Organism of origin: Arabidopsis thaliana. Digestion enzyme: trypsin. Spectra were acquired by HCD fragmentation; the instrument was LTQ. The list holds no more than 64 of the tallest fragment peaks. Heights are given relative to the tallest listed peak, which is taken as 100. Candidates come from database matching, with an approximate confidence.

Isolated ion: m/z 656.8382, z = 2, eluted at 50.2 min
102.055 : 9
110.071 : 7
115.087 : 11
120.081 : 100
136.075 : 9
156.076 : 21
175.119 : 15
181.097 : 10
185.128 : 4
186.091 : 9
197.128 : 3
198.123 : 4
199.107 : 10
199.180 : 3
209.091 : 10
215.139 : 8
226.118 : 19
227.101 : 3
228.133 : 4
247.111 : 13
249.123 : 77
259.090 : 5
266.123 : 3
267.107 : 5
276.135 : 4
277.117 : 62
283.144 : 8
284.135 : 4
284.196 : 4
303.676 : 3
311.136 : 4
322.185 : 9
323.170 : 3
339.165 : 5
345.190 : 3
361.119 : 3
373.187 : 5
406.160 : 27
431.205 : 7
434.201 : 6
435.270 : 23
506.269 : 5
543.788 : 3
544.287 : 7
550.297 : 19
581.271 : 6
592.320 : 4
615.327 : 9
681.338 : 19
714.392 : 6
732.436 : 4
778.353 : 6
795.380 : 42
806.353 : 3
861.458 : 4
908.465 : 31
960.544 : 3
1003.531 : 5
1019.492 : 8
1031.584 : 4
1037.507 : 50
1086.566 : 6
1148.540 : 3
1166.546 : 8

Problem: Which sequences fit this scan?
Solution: EPPQFVALFQH (99%)

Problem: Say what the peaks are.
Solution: 120.08 = Imm-F | 156.08 = y1 | 199.11 = a2 | 209.09 = b2-H2O | 615.33 = y5 | 102.06 = a1 | 110.07 = Imm-H | 431.21 = y3 | 544.29 = y4 | 581.27 = b5-H2O | 434.20 = b4-H2O | 1086.57 = y9 | 714.39 = y6 | 267.11 = y2-NH3 | 373.19 = internal PQF | 592.32 = y10^2+ | 284.14 = y2 | 861.46 = y7 | 284.20 = internal VAL | 323.17 = internal PPQ | 543.79 = y9^2+ | 227.10 = b2 | 266.12 = y2-H2O

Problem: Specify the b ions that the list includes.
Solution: b2.

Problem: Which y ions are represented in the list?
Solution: y1, y2, y3, y4, y5, y6, y7, y9 and y10.

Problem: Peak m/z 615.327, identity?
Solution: m/z 615.327 is assigned as y5, that is, the last 5 residues (ALFQH), charge 1+.

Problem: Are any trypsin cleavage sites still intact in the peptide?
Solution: Zero missed sites.